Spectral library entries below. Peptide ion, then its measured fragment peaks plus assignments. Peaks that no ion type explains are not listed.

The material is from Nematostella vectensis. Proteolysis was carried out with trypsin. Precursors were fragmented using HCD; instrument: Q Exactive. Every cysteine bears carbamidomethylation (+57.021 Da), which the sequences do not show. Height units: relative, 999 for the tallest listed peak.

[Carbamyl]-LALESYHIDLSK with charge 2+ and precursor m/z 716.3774
102.055|92 <Imm-E>
110.071|144 <Imm-H>
129.102|616 <a1>
130.087|111 <y1-NH3>
136.076|123 <Imm-Y>
147.113|195 <y1>
157.097|687 <b1>
157.133|213 <int. AL-CO>
173.129|38 <int. LS-CO>
185.128|207 <int. AL>
200.140|45 <a2>
201.124|85 <int. LS>
215.139|91 <int. LE-CO>
216.135|48 <y2-H2O>
228.134|999 <b2>
229.117|43 <int. ID>
234.145|235 <y2>
243.134|114 <int. LE>
313.224|85 <a3>
314.172|100 <int. ALE>
341.218|242 <b3>
347.227|124 <y3>
366.176|37 <int. HID>
388.161|48 <int. SYH>
462.256|184 <y4>
470.262|55 <b4>
481.753|76 <y8++>
537.269|81 <y9-H2O++>
546.277|82 <y9++>
575.340|155 <y5>
602.814|189 <y10++>
629.326|47 <y11-H2O++>
638.333|163 <y11++>
707.863|49 <p-NH3++>
708.361|76 <p-NH3++ M+1>
712.399|219 <y6>
857.419|60 <b7>
875.464|128 <y7>
962.494|376 <y8>
1073.525|81 <y9-H2O>
1085.528|48 <b9>
1091.536|311 <y9>
1204.624|155 <y10>
1275.655|90 <y11>
Probability correct: 0.90

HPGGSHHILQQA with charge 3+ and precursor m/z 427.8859
90.055|121 <y1>
101.071|221 <Imm-Q>
110.072|999 <Imm-H>
127.087|124 <int. PG-CO>
155.081|102 <int. PG>
200.103|153 <y2-H2O>
201.087|300 <y2-NH3>
223.155|29 <int. HI-CO>
235.119|178 <b2>
251.150|40 <int. HI>
287.131|26 <b6++>
329.150|26 <y3-NH3>
346.654|161 <b7-H2O++>
355.660|563 <b7++>
403.194|36 <b8-H2O++>
412.200|322 <b8++>
459.741|89 <b9-H2O++>
468.742|182 <b9++>
524.273|28 <y10++>
532.770|96 <b10++>
573.251|155 <b6>
710.315|37 <b7>
Probability correct: 0.99

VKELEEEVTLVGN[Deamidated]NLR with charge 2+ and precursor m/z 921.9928
175.120|427 <y1>
228.170|335 <b2>
243.135|71 <int. EL>
288.202|265 <y2>
339.202|70 <b3-H2O>
357.214|389 <b3>
371.229|50 <int. KEL>
402.246|999 <y3>
442.300|54 <a4>
470.297|74 <b4>
517.275|93 <y4>
574.293|769 <y5>
599.338|93 <b5>
673.360|383 <y6>
710.378|60 <b6-H2O>
728.382|80 <b6>
786.453|290 <y7>
857.420|99 <b7>
872.447|213 <y15++>
887.494|668 <y8>
956.488|93 <b8>
986.568|328 <y9>
1057.536|166 <b9>
1098.586|56 <y10-NH3>
1115.598|275 <y10>
1170.620|65 <b10>
1244.661|422 <y11>
1269.692|100 <b11>
1355.676|80 <y12-H2O>
1373.685|442 <y12>
1486.766|308 <y13>
1615.827|280 <y14>
Probability correct: 0.95

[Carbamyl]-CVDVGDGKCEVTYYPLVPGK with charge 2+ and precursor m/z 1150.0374
176.049|28 <a1>
183.149|61 <int. PL-CO>
186.124|27 <y2-H2O>
204.044|164 <b1>
204.134|121 <y2>
211.144|124 <int. PL>
283.177|46 <y3-H2O>
301.187|999 <y3>
303.112|41 <b2>
310.212|67 <int. PLV>
374.207|15 <int. YPL>
400.256|68 <y4>
418.138|116 <b3>
517.208|31 <b4>
610.392|170 <y6>
673.280|76 <b12-H2O++>
682.284|41 <b12++>
754.809|63 <b13-H2O++>
773.454|36 <y7>
941.482|11 <y17++>
1037.575|12 <y9>
1141.524|43 <p-NH3++>
1163.435|13 <b10>
1262.520|27 <b11>
1345.549|39 <b12-H2O>
1363.563|27 <b12>
1425.709|15 <y12>
1426.701|16 <y12 M+1>
1526.620|27 <b13>
1672.678|14 <b14-NH3>
1689.684|38 <b14>
1782.874|37 <y16>
1998.908|32 <b17>
Probability correct: 0.85